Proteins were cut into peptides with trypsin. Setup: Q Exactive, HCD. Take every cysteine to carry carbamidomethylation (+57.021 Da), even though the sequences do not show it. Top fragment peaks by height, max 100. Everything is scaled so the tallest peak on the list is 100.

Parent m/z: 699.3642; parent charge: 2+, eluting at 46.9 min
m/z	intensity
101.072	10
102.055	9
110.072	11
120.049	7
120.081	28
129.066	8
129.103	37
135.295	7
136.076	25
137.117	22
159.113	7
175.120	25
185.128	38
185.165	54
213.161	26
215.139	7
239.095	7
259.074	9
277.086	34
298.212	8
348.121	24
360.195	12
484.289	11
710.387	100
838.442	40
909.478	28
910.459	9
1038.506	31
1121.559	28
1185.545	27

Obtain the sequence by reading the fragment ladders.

Neutral precursor mass: 1396.714 Da, from m/z 699.3642 at charge 2+.

The y ladder begins at 19.018 (water plus a proton) and is read from the C-terminus:
y1 185.128: +166.110 = R(+10.01)
y2 298.212: +113.084 = L/I
y3 484.289: +186.077 = W
y5 710.387: +226.098 = a gap that fits E + P (order open)
y6 838.442: +128.055 = Q
y7 909.478: +71.036 = A
y8 1038.506: +129.028 = E
y9 1185.545: +147.039 = M(+15.99)
Delta (MH+ - last y): 212.18 = a gap, left open

b series, reading in from the N-terminus, initial value a proton (1.007):
b2 213.161: +212.154 = a gap that fits L/I + V (order open)
b3 360.195: +147.034 = M(+15.99)

Partial sequence: (212.154 Da)M[Oxidation]EAQ(226.098 Da)WLR[Label:13C(6)15N(4)]. Any L could be I.

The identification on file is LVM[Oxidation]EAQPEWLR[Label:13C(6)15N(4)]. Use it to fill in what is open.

LV accounts for the 212.154 gap (calc. 212.152).
PE accounts for the 226.098 gap (calc. 226.095).
The whole peptide comes to 1396.705 Da, against 1396.714 measured.

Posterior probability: 99%
Fragment matches:
y5: 710.387
a2: 185.165
y6: 838.442
y1: 185.128
int. M[Oxidation]E: 277.086
y8: 1038.506
y7: 909.478
y9-CH4SO: 1121.559
y9: 1185.545
b2: 213.161
int. M[Oxidation]EA: 348.121
b3: 360.195
y3: 484.289
imm. Q: 101.072
imm. E: 102.055
int. M[Oxidation]E-H2O: 259.074
y2: 298.212